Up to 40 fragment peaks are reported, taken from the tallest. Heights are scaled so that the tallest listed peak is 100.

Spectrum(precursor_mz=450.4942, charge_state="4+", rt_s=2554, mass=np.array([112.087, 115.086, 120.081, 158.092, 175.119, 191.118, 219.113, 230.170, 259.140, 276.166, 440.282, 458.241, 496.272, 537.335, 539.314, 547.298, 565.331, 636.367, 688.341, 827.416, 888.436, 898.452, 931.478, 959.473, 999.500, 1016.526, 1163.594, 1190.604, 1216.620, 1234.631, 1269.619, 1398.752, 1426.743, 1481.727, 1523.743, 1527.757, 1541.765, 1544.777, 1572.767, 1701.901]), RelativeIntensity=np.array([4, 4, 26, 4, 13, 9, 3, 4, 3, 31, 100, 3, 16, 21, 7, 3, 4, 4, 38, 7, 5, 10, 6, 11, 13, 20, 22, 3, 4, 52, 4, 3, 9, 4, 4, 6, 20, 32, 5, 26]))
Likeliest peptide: [+304.2071]-PYAFTARPWETR (0.99)
Modified residues: a TMTpro tag on the N-terminus
Formula: C78[13C]7H124N20[15N]2O21
Calculated monoisotopic mass: 1797.9487 Da
Precursor error: -0.6 ppm
Intensity explained: 52%
Protein's organism: Rattus norvegicus
Precursor neutral mass: 1797.948 Da
Peak labels:
* 175.119 = y1
* 276.166 = y2
* 688.341 = y5
* 458.241 = y7^2+
* 1016.526 = y8
* 1163.594 = y9
* 1234.631 = y10
* 565.331 = b2
* 636.367 = b3
* 158.092 = y1-NH3
* 259.140 = y2-NH3
* 827.416 = y6-NH3
* 898.452 = y7-NH3
* 999.500 = y8-NH3
* 1216.620 = y10-H2O
* 537.335 = a2
* 191.118 = internal AF-CO
* 219.113 = internal AF
* 112.087 = imm R-NH3
* 120.081 = imm F

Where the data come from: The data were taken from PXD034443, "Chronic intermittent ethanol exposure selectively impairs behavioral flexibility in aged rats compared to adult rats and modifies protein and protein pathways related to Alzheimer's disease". Derived from Rattus norvegicus. Recorded for this sample: material: hippocampus; time: aged (70 weeks old at start); tmt mix: ethanol gavage and water gavage rats; fraction: 18. The protease here was trypsin. The measurements were made on Q Exactive HF.